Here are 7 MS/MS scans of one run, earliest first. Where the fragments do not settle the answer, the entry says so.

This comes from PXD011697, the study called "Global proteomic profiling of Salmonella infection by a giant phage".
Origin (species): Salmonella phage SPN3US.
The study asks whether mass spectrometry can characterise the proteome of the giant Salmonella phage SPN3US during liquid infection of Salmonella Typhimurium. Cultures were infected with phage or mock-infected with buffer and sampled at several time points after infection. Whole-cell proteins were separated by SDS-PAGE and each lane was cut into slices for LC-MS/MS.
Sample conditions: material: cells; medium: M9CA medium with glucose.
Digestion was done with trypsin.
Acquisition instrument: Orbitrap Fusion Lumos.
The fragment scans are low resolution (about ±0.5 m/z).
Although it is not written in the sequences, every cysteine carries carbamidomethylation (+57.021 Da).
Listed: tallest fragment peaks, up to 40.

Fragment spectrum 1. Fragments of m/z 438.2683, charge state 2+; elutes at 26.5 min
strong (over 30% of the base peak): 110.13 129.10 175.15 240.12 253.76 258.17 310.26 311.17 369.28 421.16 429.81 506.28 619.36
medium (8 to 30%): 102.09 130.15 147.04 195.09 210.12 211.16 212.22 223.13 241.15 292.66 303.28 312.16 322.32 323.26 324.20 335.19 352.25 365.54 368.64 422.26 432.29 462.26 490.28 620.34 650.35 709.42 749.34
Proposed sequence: unknown

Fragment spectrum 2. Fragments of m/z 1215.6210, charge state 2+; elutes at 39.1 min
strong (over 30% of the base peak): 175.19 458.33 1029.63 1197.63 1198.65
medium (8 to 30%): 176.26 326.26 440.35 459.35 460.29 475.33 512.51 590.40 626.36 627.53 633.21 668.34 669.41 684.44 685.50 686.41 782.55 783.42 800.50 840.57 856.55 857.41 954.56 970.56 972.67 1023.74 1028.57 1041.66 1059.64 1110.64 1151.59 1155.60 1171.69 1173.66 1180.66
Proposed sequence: no confident match

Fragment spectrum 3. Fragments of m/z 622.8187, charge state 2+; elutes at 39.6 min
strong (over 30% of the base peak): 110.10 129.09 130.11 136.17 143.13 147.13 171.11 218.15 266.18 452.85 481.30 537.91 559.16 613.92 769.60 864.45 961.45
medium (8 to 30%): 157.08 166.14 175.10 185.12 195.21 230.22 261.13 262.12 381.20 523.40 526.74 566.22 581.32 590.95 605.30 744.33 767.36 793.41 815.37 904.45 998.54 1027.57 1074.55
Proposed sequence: no peptide assigned

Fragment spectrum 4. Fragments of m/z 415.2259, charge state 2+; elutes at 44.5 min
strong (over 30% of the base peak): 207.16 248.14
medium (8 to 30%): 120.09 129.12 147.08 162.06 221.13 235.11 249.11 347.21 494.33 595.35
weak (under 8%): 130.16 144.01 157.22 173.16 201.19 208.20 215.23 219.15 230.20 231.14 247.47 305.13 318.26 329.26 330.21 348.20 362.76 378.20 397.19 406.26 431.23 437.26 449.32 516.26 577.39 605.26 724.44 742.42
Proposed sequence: SFTFVTK (confidence 0.99)
Peak assignments:
ion	m/z
y(1) +K	147.08
y(2) +T	248.14
y(3) +V	347.21
y(4) +F	494.33
y(5) +T	595.35
y(6) +F	742.42
b(2) +SF	235.11
y(1)-H2O	129.12
y(2)-H2O	230.20
y(3)-H2O	329.26
y(5)-H2O	577.39
y(6)-H2O	724.44
b(3)-H2O	318.26
a(2)	207.16
immonium F	120.09

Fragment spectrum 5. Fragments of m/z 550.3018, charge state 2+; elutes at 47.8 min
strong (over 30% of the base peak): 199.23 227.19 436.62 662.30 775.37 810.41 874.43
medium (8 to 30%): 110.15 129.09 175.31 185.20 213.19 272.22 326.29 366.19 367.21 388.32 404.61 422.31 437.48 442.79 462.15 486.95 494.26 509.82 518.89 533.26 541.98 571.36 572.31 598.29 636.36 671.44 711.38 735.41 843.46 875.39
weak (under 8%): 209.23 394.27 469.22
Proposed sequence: none found

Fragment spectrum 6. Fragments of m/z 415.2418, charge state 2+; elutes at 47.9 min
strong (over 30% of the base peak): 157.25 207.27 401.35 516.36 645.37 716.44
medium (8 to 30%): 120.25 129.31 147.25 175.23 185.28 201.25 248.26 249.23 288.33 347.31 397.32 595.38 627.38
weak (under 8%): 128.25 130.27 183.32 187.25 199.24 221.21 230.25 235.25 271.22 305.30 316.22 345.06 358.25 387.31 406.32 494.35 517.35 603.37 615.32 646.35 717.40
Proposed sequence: LAEDILR (confidence 0.98)
Peak assignments:
ion	m/z
y(1) +R	175.23
y(2) +L	288.33
y(3) +I	401.35
y(4) +D	516.36
y(5) +E	645.37
y(6) +A	716.44
b(2) +LA	185.28
y(2)-NH3	271.22
a(2)	157.25
y(5)-H2O or a(6)	627.38
precursor-H2O^2	406.32
y(4)+i	517.35
y(5)+i	646.35
y(6)+i	717.40

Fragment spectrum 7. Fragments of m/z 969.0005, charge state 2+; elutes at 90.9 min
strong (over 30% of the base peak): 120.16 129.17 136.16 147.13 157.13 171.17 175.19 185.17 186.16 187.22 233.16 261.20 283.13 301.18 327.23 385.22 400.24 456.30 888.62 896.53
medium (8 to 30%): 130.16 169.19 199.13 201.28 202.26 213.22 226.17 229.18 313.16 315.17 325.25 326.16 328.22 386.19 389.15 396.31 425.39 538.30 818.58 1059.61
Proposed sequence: no peptide assigned